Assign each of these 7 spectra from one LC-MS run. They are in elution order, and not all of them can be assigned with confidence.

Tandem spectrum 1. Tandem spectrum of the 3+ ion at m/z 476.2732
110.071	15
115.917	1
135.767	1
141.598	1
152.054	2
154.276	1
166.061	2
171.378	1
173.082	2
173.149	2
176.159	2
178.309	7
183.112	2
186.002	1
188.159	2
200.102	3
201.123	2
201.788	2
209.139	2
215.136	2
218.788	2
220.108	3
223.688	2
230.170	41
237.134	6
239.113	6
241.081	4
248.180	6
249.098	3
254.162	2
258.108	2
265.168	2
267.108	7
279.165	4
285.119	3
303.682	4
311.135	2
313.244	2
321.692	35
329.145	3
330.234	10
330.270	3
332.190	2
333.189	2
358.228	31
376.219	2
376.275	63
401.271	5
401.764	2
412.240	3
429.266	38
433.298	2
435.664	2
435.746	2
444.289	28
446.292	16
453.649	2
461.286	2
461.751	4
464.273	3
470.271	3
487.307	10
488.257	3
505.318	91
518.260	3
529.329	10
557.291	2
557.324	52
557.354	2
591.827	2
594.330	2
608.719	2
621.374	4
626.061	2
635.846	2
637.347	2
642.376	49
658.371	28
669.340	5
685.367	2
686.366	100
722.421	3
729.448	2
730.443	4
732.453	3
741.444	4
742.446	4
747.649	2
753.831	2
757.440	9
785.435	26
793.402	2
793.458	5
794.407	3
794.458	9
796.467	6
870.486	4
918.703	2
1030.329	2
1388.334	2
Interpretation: (+229.16)-QAQEVHEK(+229.16)
Chance of being right: 99%
Share of listed intensity explained: 76% | Source protein: Triosephosphate isomerase (Tpi1, P17751) | Location: 181-188 | Cleavage: one end was not made by the enzyme
Interpreted peaks: b4 at 686.366; y2 at 505.318; y1 at 376.275; b3 at 557.324; y3 at 642.376; whole tag at 230.170; b2 at 429.266; y3^2 at 321.692; b1 at 358.228; a4 at 658.371; b5 at 785.435; imm. H at 110.071; a3 at 529.329; y2-18 at 487.307; a1 at 330.234; a5 at 757.440; internal HE at 267.108; internal HE-28 at 239.113; internal VH at 237.134; a2 at 401.271; b4-17 at 669.340; y5 at 870.486; b6^2 at 461.751; y4 at 741.444; internal AQ at 200.102; internal HE-18 at 249.098; parent-18^3 at 470.271; b2-17 at 412.240; internal AQE at 329.145; y5^2 at 435.746; internal AQE-18 at 311.135; internal VH-28 at 209.139; internal QE at 258.108

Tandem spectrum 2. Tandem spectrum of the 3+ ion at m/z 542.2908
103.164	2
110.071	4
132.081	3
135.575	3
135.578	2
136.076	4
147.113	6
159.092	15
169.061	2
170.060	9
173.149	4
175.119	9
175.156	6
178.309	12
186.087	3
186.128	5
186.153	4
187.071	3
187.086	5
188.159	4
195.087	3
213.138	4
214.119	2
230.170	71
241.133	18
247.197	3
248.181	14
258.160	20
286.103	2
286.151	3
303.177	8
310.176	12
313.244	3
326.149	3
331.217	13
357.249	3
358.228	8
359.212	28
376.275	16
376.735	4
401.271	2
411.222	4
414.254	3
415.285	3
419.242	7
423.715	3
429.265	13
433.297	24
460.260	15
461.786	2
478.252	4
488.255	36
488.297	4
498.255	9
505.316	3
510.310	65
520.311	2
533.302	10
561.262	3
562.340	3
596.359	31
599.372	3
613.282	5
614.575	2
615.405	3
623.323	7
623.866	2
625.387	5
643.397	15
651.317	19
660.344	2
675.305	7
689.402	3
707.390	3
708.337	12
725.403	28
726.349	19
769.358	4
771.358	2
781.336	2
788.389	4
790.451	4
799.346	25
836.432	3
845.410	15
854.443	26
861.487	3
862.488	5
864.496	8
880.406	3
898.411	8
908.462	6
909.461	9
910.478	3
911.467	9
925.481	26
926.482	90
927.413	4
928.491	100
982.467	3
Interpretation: (+229.16)-QALTHGLNEEQR
Chance of being right: 90%
Share of listed intensity explained: 17% | Source protein: Importin-7 (Ipo7, Q9EPL8) | Location: 978-989 | Cleavage: one end was not made by the enzyme
Interpreted peaks: whole tag at 230.170; y7 at 845.410; b4 at 643.397; b2 at 429.265; y1 at 175.119; y2 at 303.177; b1 at 358.228; b6^2 at 419.242; y5 at 675.305; b4-18 at 625.387; imm. H at 110.071; y6 at 788.389; y8 at 982.467; y4 at 561.262; y2-17 at 286.151; a4 at 615.405; y6-17 at 771.358; a2 at 401.271

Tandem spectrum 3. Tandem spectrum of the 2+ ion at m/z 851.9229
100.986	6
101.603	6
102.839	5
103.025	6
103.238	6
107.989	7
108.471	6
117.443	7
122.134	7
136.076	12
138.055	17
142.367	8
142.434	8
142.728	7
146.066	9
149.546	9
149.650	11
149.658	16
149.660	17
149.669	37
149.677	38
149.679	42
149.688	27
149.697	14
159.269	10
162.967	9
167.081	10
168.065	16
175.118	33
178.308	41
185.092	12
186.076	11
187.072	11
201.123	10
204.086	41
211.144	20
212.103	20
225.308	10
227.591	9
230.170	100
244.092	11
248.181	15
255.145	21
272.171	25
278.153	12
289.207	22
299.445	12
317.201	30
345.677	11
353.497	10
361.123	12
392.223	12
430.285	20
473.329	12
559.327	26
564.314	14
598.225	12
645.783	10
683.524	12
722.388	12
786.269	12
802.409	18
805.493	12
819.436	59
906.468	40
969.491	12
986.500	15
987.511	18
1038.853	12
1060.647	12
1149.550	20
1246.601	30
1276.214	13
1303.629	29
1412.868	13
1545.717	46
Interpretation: (+229.16)-SLEYYTVAC(+57.02)DPR
Chance of being right: 55%
Lower-ranked matches: (+229.16)-SLEYYTVAC(+57.02)NPR via the M+1 peak - 5%
Interpreted peaks for the leading candidate: whole tag at 230.170; y1 at 175.118; b1 at 317.201; b3 at 559.327; y2 at 272.171; a1 at 289.207; y2-17 at 255.145; b2 at 430.285; b6 13C at 987.511; b6 at 986.500; b4 at 722.388; imm. Y at 136.076

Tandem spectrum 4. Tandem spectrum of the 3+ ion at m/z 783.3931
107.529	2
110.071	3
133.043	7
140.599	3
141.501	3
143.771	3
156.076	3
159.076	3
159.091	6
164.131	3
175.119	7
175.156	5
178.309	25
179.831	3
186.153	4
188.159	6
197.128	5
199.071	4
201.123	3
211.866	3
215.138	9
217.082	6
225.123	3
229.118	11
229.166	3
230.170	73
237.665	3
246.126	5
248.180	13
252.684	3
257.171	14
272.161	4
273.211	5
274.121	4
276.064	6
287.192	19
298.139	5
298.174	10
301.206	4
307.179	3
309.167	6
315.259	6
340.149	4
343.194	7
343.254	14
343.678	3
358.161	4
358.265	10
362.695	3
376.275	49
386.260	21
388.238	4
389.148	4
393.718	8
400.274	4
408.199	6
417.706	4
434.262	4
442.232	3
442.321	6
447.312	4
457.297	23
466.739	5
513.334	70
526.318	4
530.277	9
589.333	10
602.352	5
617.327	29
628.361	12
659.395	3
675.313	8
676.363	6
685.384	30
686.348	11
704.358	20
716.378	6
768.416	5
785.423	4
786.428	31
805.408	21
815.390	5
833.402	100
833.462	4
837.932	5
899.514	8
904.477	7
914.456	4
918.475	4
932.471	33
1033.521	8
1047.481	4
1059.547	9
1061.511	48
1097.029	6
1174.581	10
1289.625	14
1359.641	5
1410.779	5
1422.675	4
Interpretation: (+229.16)-GVAC(+57.02)SEVEIDC(+57.02)LTGDHK(+229.16)
Chance of being right: 99%
Share of listed intensity explained: 75% | Source protein: Xanthine dehydrogenase/oxidase (Xdh, Q00519) | Location: 1159-1175 | Cleavage: one end was not made by the enzyme
Interpreted peaks: b6 at 833.402; whole tag at 230.170; y2 at 513.334; y1 at 376.275; b8 at 1061.511; b7 at 932.471; y5 at 786.428; y4 at 685.384; b4 at 617.327; b3 at 457.297; b2 at 386.260; a6 at 805.408; b5 at 704.358; b1 at 287.192; y2^2 at 257.171; b10 at 1289.625; y3 at 628.361; b5-18 at 686.348; internal EV at 229.118; parent^2 at 1174.581; a2 at 358.265; a4 at 589.333; internal LT at 215.138; y7^2 at 530.277; y7 at 1059.547; y6 at 899.514; y5^2 at 393.718; a8 at 1033.521; a7 at 904.477; imm. C(cam) at 133.043; y4^2 at 343.194; internal DC(+57.02) at 276.064; a5 at 676.363; internal SE at 217.082; y5-18 at 768.416; internal C(+57.02)L-28 at 246.126; internal LT-18 at 197.128; b6-18 at 815.390; internal EVE-18 at 340.149; internal EVE at 358.161; internal IDC(+57.02) at 389.148; internal SE-18 at 199.071; b7-18 at 914.456; internal LTG at 272.161; internal C(+57.02)L at 274.121; internal EV-28 at 201.123; imm. H at 110.071; internal TG at 159.076

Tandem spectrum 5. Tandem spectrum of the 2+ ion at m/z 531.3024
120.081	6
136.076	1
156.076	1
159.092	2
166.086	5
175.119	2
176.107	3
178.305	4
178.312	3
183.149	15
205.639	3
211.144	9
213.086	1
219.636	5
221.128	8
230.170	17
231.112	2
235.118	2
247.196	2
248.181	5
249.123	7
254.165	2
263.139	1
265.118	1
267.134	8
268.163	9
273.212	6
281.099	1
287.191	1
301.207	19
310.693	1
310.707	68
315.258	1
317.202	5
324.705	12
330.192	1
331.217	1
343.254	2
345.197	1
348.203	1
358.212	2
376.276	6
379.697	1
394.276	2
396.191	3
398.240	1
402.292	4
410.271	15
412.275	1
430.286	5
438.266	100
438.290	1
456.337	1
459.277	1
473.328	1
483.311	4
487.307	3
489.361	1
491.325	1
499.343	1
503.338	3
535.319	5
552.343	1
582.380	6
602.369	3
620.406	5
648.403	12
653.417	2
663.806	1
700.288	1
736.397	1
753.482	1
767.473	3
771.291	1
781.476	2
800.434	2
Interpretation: (+229.16)-AHPLFTF
Chance of being right: 98%
Share of listed intensity explained: 55% | Source protein: Glutathione peroxidase 1 (Gpx1, P11352) | Location: 120-126 | Cleavage: one end was not made by the enzyme
Interpreted peaks: b2 at 438.266; b1 at 301.207; whole tag at 230.170; a2 at 410.271; internal PL-28 at 183.149; b4^2 at 324.705; b4 at 648.403; internal PL at 211.144; y2 at 267.134; y2-18 at 249.123; a1 at 273.212; imm. F at 120.081; y1 at 166.086; a4 at 620.406; b3 at 535.319; y3-18 at 396.191; internal PLF at 358.212; internal HP at 235.118; internal HPL at 348.203; b5^2 at 398.240

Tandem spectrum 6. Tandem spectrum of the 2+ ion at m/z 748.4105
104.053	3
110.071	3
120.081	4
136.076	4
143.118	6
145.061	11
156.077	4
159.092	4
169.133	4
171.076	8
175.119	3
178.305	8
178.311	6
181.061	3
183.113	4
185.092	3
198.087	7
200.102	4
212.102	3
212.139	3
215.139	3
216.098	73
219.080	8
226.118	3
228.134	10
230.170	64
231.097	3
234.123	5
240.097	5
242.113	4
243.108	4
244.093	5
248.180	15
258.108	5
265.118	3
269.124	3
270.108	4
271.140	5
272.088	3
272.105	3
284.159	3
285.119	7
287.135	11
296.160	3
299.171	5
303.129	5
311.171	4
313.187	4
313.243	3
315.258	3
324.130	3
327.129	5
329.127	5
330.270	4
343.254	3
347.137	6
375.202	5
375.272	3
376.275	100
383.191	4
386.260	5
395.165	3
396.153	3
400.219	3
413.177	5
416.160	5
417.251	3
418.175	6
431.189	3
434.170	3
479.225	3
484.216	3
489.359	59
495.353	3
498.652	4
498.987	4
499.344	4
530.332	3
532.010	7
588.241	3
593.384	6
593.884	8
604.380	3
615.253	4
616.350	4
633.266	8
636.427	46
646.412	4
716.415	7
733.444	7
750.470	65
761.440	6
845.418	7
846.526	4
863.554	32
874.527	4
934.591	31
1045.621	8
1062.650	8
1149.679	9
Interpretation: SGAMSQALNFIK(+229.16)
Chance of being right: 99%
Share of listed intensity explained: 68% | Source protein: Villin-1 (Vil1, Q62468) | Location: 309-320
Interpreted peaks: y1 at 376.275; b3 at 216.098; y4 at 750.470; whole tag at 230.170; y2 at 489.359; y3 at 636.427; y5 at 863.554; y6 at 934.591; b2 at 145.061; internal SQA at 287.135; internal LN at 228.134; y8 at 1149.679; b7 at 633.266; y7 at 1062.650; internal MS at 219.080; y7-17 at 1045.621; y4-17 at 733.444; b3-18 at 198.087; internal AMSQ at 418.175; b4 at 347.137; b4-18 at 329.127; internal LNF at 375.202; internal ALN at 299.171; b5-18 at 416.160; internal QA at 200.102; y5-17 at 846.526; internal QAL at 313.187; imm. F at 120.081; b7-18 at 615.253; internal SQAL at 400.219; internal SQA-18 at 269.124; b5 at 434.170; imm. M at 104.053

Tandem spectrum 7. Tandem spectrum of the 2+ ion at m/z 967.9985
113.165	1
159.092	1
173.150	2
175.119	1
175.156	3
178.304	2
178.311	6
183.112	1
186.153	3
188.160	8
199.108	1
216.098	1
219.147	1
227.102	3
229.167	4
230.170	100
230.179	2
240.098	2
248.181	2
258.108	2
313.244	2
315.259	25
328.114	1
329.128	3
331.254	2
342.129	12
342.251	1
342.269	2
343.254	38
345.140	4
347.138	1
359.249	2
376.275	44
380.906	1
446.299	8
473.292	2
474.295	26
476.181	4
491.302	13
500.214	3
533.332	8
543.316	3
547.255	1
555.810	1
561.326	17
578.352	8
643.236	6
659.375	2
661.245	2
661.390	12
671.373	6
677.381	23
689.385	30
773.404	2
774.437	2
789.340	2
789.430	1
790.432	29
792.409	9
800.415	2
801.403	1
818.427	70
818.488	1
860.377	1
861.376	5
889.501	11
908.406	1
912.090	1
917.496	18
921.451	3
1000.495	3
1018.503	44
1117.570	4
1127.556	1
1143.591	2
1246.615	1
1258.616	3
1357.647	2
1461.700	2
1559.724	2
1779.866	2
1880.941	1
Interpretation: (+229.16)-LMSQEVPEDWDK(+229.16)
Chance of being right: 99%
Share of listed intensity explained: 88% | Source protein: Protein disulfide-isomerase (P4hb, P09103) | Location: 357-368 | Cleavage: one end was not made by the enzyme
Interpreted peaks: whole tag at 230.170; b5 at 818.427; y6 at 1018.503; y1 at 376.275; b1 at 343.254; b4 at 689.385; a5 at 790.432; b2 at 474.295; a1 at 315.259; y3 at 677.381; b6 at 917.496; b3 at 561.326; y2 at 491.302; internal PED at 342.129; a4 at 661.390; a6 at 889.501; y4 at 792.409; a3 at 533.332; a2 at 446.299; b4-18 at 671.373; internal PEDWD at 643.236; y7 at 1117.570; internal MSQE at 476.181; internal SQE at 345.140; b9 at 1258.616; y5 at 921.451; b3-18 at 543.316; y6-18 at 1000.495; internal MSQ-18 at 329.128; internal PE at 227.102; y1-17 at 359.249; b5-18 at 800.415; internal QE at 258.108; y2-18 at 473.292; y9-17 at 1357.647; b8 at 1143.591; y10 at 1461.700; y3-18 at 659.375; internal QE-18 at 240.098; b11 at 1559.724; internal SQ at 216.098; y8 at 1246.615; b5-17 at 801.403; internal MSQ at 347.138; internal PE-28 at 199.108; imm. W at 159.092

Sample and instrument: In terms of species, the sample is from Mus musculus. Sample details: material: jejunal tissue. Digestion of the proteins employed trypsin. The spectra come from Orbitrap Fusion Lumos, and fragmentation was by HCD.